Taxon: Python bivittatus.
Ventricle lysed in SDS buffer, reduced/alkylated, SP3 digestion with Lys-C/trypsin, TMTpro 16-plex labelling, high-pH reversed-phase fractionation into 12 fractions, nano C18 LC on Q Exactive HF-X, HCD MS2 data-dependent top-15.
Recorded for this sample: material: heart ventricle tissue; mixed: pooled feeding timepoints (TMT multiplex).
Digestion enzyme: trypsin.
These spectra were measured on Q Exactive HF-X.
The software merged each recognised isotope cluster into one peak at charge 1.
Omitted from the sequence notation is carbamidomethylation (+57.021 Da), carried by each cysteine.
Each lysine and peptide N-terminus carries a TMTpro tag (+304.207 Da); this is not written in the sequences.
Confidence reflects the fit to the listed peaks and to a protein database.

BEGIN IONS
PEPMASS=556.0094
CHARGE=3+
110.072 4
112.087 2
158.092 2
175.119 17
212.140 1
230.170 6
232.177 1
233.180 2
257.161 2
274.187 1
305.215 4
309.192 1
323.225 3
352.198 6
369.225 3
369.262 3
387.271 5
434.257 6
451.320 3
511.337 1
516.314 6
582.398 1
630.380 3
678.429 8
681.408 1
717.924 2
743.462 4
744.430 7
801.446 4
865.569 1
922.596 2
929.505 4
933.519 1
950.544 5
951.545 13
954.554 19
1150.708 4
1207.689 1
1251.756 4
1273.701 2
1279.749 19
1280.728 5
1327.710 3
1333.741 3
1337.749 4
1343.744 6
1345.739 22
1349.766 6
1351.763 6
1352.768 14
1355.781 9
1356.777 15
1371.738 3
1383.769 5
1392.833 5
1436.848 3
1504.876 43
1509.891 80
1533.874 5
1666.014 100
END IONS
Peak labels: imm(R-NH3) (112.087) | y1-NH3 (158.092) | y1 (175.119) | y2-NH3 (257.161) | y2 (274.187) | tag ion (305.215) | b1^2+ (369.262) | y3 (387.271) | b4^2+ (511.337) | y4 (516.314) | y6 (744.430) | y7 (801.446) | b2 (865.569) | b3 (922.596) | y8 (929.505) | b5 (1150.708) | a6 (1251.756) | b6 (1279.749) | b7 (1392.833) | parent (1666.014)
Best candidate: KQGVEEIVR
Probability: 0.99
Chemical formula: C61[13C]14H130N16[15N]4O21
Calculated mass: 1665.0070 Da
Error: -0.4 ppm
Explained intensity: 37%
Cleavages seen: 8 of 8
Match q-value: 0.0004
Precursor neutral mass: 1665.006 Da
Residues the ladder does not order: none